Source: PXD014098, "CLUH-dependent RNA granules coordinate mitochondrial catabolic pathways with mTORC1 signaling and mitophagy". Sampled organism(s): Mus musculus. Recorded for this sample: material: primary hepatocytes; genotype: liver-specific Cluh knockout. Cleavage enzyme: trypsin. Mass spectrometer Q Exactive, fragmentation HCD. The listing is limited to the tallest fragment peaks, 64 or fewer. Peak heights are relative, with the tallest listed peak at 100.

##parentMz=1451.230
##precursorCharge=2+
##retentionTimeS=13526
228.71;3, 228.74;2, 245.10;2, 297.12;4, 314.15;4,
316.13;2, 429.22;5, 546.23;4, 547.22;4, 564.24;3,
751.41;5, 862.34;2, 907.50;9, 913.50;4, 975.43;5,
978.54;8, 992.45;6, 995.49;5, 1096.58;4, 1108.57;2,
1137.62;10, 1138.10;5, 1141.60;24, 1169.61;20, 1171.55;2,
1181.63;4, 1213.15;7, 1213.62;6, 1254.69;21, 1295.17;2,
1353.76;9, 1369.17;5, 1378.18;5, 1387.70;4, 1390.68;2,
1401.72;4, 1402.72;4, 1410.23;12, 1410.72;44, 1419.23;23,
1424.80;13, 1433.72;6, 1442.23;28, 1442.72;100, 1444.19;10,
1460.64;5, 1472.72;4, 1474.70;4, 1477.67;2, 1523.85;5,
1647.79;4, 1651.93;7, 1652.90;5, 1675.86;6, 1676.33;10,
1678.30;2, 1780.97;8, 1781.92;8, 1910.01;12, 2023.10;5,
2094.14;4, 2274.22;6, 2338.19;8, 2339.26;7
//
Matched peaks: 245.10 internal-PM(+15.99), 297.12 b3-NH3, 314.15 b3, 316.13 internal-PM(+15.99)A, 429.22 internal-PM(+15.99)AI, 546.23 b5-H2O, 547.22 b5-NH3, 564.24 b5, 751.41 y6, 862.34 b8-NH3, 907.50 y8, 975.43 b9-NH3, 978.54 y9, 992.45 b9, 1137.62 y21-CH4SO²⁺, 1141.60 y10, 1169.61 y21²⁺, 1213.15 y22²⁺, 1254.69 y11, 1353.76 y12, 1369.17 b25-H2O²⁺, 1378.18 b25²⁺, 1419.23 p-CH4SO²⁺, 1424.80 y13, 1442.23 p-H2O²⁺, 1442.72 p-NH3²⁺, 1460.64 b13-NH3, 1477.67 b13, 1523.85 y14, 1647.79 b15, 1651.93 y15, 1780.97 y16, 1910.01 y17, 2023.10 y18, 2094.14 y19, 2274.22 y21-CH4SO, 2338.19 y21
Match: QGQYSPM(+15.99)AIEEQVAVIYAGVRGYLDK, 0.99
Modified residues: oxidation on M7
Chemical formula: C129H201N33O41S
From protein: ATP synthase F(1) complex subunit alpha, mitochondrial (Atp5f1a, Q03265)
Protein's organism: Mus musculus
Residues the ladder does not order: Q1-Q3, P6-M7, G19-V20, R21-D25